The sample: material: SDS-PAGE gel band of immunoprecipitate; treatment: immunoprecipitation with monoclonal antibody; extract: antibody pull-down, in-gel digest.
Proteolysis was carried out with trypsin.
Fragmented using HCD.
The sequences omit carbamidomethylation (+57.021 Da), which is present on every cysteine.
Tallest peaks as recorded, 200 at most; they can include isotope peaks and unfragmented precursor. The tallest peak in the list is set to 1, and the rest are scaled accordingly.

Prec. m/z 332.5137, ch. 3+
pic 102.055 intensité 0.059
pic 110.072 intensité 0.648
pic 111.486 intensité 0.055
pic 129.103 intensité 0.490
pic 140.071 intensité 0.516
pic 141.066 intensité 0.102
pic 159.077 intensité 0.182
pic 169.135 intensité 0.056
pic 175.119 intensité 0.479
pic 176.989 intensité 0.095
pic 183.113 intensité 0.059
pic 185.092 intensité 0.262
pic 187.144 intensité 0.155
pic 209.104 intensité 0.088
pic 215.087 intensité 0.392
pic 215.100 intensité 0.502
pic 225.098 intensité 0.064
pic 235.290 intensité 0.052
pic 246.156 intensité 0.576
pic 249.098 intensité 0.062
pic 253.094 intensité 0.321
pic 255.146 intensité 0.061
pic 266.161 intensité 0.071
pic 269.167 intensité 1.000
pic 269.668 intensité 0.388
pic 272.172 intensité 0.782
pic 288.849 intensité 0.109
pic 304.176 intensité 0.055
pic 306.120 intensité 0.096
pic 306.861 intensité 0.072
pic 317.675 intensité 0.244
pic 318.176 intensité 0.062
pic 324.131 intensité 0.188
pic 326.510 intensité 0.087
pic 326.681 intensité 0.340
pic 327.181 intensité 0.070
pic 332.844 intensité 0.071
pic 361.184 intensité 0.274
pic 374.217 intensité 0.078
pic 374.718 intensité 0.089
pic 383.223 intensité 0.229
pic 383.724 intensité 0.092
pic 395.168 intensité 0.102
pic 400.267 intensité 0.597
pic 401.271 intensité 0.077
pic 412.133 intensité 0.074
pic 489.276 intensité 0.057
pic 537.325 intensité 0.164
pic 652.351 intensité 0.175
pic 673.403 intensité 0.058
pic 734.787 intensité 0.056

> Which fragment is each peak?
a1 (102.055), imm(H) (110.072), y1 (175.119), DH-CO internal (225.098), DH internal (253.094), y2-NH3 (255.146), HK internal (266.161), y4++ (269.167), y4++ isotope (269.668), y2 (272.172), y5-H2O++ (317.675), y5-H2O++ isotope (318.176), p-H2O+++ (326.510), y5++ (326.681), y5++ isotope (327.181), y6-H2O++ (374.217), y6++ (383.223), y6++ isotope (383.724), y3 (400.267), y3 isotope (401.271), y4 (537.325), y5 (652.351)

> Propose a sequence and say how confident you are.
ETLDHKPR (99%)
Likely also present: GEHALKDAR (3+), giving y2 (246.156), b3 (324.131), y3 (361.184), b4 (395.168), y4 (489.276), y6 (673.403)